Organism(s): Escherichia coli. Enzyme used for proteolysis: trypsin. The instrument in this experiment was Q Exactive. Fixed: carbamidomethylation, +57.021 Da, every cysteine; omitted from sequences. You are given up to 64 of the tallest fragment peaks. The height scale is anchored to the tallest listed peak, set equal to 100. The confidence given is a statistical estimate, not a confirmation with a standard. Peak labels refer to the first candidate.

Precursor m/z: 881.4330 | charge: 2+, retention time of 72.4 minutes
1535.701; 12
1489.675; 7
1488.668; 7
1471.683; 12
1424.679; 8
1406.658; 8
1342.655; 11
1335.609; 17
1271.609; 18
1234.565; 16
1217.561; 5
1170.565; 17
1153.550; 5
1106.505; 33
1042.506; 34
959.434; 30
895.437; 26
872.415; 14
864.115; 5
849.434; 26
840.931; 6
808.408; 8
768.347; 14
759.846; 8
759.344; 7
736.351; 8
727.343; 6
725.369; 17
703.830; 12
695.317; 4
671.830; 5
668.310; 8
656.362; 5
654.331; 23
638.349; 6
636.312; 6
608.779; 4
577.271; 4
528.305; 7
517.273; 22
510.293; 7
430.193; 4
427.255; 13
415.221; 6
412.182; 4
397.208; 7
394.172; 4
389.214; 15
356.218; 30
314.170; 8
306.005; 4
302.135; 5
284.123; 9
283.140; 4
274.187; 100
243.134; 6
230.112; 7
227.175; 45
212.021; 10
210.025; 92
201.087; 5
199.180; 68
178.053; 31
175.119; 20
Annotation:
y2: 274.187
a2: 199.180
b2: 227.175
y9-CH4SO: 1042.506
y9: 1106.505
y8: 959.434
b3: 356.218
parent-CH4SO²⁺: 849.434
y8-CH4SO: 895.437
y5: 654.331
y4: 517.273
y1: 175.119
y11-CH4SO: 1271.609
y11: 1335.609
y6: 725.369
y10-CH4SO: 1170.565
y10: 1234.565
y3: 389.214
y13²⁺: 768.347
b4: 427.255
y13-CH4SO: 1471.683
y12²⁺: 703.830
y13: 1535.701
y12-CH4SO: 1342.655
EAT-H2O internal: 284.123
IEA internal: 314.170
b13-CH4SO: 1424.679
y12: 1406.658
y13-CH4SO²⁺: 736.351
y11²⁺: 668.310
y13-H2O²⁺ isotope: 759.846
y7-CH4SO: 808.408
b13 isotope: 1489.675
b13: 1488.668
b5-H2O: 510.293
y13-H2O²⁺: 759.344
b5: 528.305
TQ internal: 230.112
IEAT internal: 415.221
y11-CH4SO²⁺: 636.312
b6-H2O: 638.349
IE internal: 243.134
b6: 656.362
y12-CH4SO²⁺: 671.830
EA internal: 201.087
EAT internal: 302.135
y10-H2O²⁺: 608.779
EATQ internal: 430.193
y12-NH3²⁺: 695.317
Candidate: LIEATQFSM[+15.9949]AHQDVR
Est. probability: 99%
Not ruled out: none found
Elemental formula: C75H120N22O25S; Precursor error: -0.1 ppm; Share of listed intensity explained: 80%; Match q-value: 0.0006; From protein: Beta sliding clamp (dnaN, P0A990); Residues: 138-152; Taxon: Escherichia coli; Observed mass: 1760.851 Da; Order taken from the database: S8-M9